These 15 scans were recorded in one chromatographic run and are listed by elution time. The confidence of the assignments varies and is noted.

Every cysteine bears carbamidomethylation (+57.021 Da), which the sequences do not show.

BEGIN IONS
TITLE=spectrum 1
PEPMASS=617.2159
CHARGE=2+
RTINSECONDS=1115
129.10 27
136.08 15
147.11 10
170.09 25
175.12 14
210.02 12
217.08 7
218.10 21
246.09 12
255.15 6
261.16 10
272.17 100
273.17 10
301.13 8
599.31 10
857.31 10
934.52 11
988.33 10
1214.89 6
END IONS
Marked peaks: none made
Likeliest peptide: unassigned

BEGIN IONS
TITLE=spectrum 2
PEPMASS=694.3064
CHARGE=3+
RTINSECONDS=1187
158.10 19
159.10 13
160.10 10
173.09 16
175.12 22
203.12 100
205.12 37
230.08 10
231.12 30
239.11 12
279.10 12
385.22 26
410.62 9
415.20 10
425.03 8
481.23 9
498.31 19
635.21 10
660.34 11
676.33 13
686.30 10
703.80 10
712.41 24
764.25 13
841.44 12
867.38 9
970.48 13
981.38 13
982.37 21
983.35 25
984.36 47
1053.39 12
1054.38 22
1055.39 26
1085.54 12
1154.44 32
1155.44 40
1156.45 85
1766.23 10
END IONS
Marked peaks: none made
Likeliest peptide: no reliable match

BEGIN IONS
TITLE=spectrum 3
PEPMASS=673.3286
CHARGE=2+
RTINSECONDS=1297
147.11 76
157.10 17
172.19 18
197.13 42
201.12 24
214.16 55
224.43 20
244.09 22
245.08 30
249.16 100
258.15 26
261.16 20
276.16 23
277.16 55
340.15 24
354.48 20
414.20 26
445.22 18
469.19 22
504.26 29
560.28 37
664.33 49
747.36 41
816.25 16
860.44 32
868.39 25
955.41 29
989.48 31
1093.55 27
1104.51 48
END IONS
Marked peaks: [(147.11, "y(1)"), (276.16, "y(2)"), (747.36, "y(6)"), (860.44, "y(7)"), (989.48, "y(8)"), (1104.51, "y(9)"), (258.15, "y(2)-H2O"), (340.15, "b(3)-NH3"), (469.19, "b(4)-NH3"), (214.16, "a(2)"), (664.33, "precursor-H2O++"), (244.09, "int NE"), (245.08, "int DE")]
Likeliest peptide: QIDELNEEVEK, probability 98%
Elemental formula: C56H92N14O24 | Calculated monoisotopic mass: 1344.6409 Da | Mass error: +1.3 ppm | Share of listed intensity explained: 48%

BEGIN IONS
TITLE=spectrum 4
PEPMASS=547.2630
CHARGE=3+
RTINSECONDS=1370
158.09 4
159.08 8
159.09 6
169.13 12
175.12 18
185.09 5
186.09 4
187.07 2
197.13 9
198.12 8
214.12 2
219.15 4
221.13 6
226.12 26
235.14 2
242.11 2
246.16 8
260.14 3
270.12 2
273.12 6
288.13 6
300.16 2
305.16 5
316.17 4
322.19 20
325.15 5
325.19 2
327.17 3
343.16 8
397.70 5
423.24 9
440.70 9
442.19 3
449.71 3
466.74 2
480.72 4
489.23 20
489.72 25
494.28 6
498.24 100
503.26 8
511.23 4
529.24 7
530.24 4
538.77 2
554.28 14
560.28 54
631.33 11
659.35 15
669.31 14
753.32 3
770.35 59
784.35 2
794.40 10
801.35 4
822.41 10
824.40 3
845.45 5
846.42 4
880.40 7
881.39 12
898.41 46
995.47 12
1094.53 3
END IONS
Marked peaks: none made
Likeliest peptide: none found
Seems to contain ions of: VPQTDMTFR (2+), giving y(1) 175.12, b(2) 197.13, y(2) 322.19, y(3) 423.24, y(4) 554.28, y(5) 669.31, y(6) 770.35, y(7) 898.41, y(8) 995.47

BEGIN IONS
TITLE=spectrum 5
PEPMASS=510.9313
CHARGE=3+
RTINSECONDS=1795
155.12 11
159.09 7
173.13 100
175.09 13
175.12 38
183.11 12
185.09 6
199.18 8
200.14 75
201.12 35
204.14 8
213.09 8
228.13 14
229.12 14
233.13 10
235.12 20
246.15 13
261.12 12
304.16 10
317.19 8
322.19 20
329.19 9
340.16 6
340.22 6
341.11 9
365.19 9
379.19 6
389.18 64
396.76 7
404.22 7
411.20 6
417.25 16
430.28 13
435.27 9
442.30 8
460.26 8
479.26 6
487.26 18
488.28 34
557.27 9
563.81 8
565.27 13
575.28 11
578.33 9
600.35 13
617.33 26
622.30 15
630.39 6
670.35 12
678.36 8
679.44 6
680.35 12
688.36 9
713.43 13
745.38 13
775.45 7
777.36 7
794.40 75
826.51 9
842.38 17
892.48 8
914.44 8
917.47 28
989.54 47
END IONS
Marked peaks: none made
Likeliest peptide: unassigned

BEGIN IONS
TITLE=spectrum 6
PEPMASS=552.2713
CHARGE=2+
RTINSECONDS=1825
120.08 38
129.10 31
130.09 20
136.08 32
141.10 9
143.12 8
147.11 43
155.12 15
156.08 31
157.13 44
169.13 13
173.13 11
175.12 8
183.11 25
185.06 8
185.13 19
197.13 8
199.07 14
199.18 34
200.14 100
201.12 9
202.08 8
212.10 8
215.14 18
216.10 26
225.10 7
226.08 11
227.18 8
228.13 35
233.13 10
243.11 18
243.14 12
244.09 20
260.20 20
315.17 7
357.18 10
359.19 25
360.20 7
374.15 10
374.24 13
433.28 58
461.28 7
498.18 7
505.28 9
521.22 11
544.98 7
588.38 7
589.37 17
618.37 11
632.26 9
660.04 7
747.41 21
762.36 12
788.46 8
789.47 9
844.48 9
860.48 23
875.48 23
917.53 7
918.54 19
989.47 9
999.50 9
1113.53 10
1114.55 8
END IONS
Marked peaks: none made
Likeliest peptide: not identified
Seems to contain ions of: NELELMNIK (2+), giving y(1) 147.11, b(2) 244.09, y(2) 260.20, b(3) 357.18, y(3) 374.24, y(4) 505.28, y(5) 618.37, y(6) 747.41

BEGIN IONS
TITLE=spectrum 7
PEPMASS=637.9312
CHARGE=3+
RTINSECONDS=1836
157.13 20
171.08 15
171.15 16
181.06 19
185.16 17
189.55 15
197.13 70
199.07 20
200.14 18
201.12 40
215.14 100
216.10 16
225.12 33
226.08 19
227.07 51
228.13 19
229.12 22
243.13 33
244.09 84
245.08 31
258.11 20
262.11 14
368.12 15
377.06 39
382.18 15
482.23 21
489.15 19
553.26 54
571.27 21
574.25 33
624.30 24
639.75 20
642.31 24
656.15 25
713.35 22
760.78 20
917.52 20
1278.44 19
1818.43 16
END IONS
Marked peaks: none made
Likeliest peptide: not identified

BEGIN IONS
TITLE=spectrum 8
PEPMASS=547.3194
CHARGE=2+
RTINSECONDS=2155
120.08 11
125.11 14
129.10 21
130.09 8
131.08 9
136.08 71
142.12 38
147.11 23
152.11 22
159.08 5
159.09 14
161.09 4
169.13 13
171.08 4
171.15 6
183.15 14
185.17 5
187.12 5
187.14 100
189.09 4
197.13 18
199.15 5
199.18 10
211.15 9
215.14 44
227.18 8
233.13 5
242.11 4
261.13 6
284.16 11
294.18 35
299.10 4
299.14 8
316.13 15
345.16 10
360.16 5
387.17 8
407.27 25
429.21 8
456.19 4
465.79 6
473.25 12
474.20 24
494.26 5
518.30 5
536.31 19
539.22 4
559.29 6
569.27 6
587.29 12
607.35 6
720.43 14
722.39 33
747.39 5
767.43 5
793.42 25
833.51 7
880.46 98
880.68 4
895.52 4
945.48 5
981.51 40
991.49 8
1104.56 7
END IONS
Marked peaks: [(147.11, "y(1)"), (494.26, "y(4)"), (607.35, "y(5)"), (720.43, "y(6)"), (833.51, "y(7)"), (465.79, "y(8)++"), (261.13, "b(2)"), (129.10, "y(1)-H2O"), (130.09, "y(1)-NH3"), (233.13, "a(2)"), (120.08, "imm(F)"), (136.08, "imm(Y)")]
Likeliest peptide: YPIIIAFEK, probability 95%
Elemental formula: C55H84N10O13 | Calculated monoisotopic mass: 1092.6219 Da | Mass error: +2.1 ppm | Share of listed intensity explained: 18%
Likely also present: LTSAWELFK (2+), giving b(2) 215.14, y(2) 294.18, y(3) 407.27, y(4) 536.31, b(5) 559.29, y(5) 722.39, y(6) 793.42, y(7) 880.46, y(8) 981.51

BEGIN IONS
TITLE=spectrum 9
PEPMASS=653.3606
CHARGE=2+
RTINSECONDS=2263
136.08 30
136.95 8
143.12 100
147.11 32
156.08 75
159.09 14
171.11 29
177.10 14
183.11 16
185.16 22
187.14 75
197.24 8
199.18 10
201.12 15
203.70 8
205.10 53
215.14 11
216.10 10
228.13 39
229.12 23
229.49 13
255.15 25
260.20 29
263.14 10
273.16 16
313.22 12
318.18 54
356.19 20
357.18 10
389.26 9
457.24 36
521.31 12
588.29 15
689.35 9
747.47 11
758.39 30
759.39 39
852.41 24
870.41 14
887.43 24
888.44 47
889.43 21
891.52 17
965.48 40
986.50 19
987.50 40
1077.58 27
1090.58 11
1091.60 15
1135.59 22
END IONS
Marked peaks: [(147.11, "y(1)"), (260.20, "y(2)"), (852.41, "y(7)"), (1135.59, "y(10)"), (171.11, "b(2)"), (228.13, "b(3)"), (143.12, "a(2)"), (357.18, "int LNE")]
Likeliest peptide: GIGILNEFSDIK, probability 80%

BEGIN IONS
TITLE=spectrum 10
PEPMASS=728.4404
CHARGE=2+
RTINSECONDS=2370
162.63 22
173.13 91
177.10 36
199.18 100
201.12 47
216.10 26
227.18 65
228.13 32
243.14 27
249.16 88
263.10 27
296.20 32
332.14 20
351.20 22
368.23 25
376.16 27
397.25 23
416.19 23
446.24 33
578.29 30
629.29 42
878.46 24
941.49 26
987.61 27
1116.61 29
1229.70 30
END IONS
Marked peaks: none made
Likeliest peptide: unidentified

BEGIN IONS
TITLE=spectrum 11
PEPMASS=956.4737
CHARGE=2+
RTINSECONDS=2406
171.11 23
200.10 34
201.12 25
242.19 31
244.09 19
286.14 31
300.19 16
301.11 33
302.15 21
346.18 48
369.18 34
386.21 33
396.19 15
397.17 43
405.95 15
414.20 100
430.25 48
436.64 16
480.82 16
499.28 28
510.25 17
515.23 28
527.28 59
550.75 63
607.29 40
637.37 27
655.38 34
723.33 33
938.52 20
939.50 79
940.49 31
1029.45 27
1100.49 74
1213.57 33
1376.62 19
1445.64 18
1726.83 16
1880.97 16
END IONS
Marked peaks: none made
Likeliest peptide: unidentified

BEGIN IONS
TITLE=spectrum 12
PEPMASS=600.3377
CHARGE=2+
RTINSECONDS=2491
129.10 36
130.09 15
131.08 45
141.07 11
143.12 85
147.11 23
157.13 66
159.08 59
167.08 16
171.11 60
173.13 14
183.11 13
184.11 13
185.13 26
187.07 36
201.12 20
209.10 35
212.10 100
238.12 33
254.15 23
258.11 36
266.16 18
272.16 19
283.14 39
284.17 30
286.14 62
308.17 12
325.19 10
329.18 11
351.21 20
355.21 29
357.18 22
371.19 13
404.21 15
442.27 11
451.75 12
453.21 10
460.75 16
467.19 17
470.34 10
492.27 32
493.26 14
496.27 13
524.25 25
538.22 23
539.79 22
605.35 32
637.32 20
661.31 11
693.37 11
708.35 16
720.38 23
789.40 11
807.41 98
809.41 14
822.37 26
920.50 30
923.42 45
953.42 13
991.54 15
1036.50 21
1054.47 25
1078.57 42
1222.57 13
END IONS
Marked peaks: none made
Likeliest peptide: no peptide assigned
Seems to contain ions of: VADALTNAVAHVDDMPNALSALSDLHAHK (5+), giving y(1) 147.11, b(2) 171.11, y(2) 284.17, b(3) 286.14, y(3) 355.21, b(4) 357.18, y(4) 492.27, y(5) 605.35, y(6) 720.38, y(7) 807.41, y(8) 920.50, y(9) 991.54, y(10) 1078.57

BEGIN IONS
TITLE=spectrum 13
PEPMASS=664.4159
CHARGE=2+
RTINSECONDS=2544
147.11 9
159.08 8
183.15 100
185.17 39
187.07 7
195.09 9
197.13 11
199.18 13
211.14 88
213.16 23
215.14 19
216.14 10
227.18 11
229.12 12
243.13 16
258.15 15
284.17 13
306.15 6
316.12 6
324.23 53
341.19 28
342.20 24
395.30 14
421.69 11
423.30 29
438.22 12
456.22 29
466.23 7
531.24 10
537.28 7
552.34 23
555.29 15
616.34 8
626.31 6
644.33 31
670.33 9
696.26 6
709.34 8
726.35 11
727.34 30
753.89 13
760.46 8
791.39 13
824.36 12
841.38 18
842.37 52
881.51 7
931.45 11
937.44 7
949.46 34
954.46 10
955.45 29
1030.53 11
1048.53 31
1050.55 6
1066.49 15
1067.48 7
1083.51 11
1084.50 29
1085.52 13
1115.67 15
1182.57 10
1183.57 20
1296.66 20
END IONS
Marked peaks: [(147.11, "y(1)"), (760.46, "y(7)"), (1115.67, "y(10)"), (213.16, "b(2)"), (342.20, "b(3)"), (185.17, "a(2)")]
Likeliest peptide: IVELINIVSSIK, probability 30%

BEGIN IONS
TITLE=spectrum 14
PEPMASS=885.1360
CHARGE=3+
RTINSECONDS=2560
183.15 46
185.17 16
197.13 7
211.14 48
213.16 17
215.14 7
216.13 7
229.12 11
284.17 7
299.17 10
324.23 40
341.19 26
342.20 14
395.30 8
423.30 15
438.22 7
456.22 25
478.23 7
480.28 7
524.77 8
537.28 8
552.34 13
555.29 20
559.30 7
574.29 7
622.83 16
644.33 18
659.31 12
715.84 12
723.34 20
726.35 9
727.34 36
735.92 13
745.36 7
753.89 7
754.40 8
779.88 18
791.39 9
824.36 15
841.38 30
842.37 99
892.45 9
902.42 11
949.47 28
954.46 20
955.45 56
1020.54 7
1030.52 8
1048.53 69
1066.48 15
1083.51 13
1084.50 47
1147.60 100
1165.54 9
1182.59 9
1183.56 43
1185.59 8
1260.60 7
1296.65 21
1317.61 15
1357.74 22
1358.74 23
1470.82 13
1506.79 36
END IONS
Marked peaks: none made
Likeliest peptide: unassigned
Seems to contain ions of: SKGEELFTGVVPILVELDGDVNGHK (3+), giving b(2) 216.13, y(2) 284.17, y(3) 341.19, b(6) 644.33, b(7) 791.39, y(8) 841.38, b(9) 949.47, y(9) 954.46, b(10) 1048.53, y(10) 1083.51, b(11) 1147.60, b(13) 1357.74, b(14) 1470.82

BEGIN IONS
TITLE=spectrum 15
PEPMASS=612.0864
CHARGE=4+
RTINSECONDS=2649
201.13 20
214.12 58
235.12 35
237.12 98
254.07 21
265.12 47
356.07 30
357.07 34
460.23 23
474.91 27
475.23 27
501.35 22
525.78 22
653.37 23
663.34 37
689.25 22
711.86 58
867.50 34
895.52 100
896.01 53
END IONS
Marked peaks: none made
Likeliest peptide: unassigned

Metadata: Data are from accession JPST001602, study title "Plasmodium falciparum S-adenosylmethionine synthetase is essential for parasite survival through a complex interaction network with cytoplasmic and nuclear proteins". Sample details: organism: Plasmodium falciparum; strain: NF54; extract: streptavidin pull-down of biotinylated proteins; method: nanoLC-MS/MS Orbitrap Exploris 480 DDA positive mode. The sample was digested using trypsin. Acquired with HCD fragmentation.